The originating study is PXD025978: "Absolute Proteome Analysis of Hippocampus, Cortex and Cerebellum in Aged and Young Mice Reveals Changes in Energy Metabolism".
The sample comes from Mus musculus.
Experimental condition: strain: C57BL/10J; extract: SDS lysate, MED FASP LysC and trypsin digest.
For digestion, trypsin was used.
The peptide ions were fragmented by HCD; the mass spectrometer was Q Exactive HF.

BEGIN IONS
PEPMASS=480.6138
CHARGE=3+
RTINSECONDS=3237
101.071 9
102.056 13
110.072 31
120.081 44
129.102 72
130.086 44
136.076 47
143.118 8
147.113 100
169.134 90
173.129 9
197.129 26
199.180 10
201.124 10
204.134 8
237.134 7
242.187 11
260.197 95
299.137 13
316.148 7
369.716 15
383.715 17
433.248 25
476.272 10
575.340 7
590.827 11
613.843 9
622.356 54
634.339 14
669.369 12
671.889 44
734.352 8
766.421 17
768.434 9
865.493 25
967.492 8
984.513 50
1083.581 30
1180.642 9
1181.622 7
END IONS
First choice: PVQDRGLVVTDIK, probability 0.99
Modifications: none; Calculated monoisotopic mass: 1438.8144 Da; Cleavages seen: 7 of 12; Measured neutral mass: 1438.820 Da; Residues whose order the peaks leave open: Q3-L7, T10-D11
Fragment ions:
147.113  y1
260.197  y2
169.134  a2
129.102  y1-H2O
622.356  y11²⁺
671.889  y12²⁺
130.086  y1-NH3
197.129  b2
433.248  b8²⁺
865.493  b8
383.715  b7²⁺
766.421  b7
242.187  y2-H2O
476.272  y4
201.124  internal-VT
1180.642  b11
613.843  y11-NH3²⁺
173.129  internal-VT-CO
101.071  imm. Q
316.148  internal-VTD
575.340  y5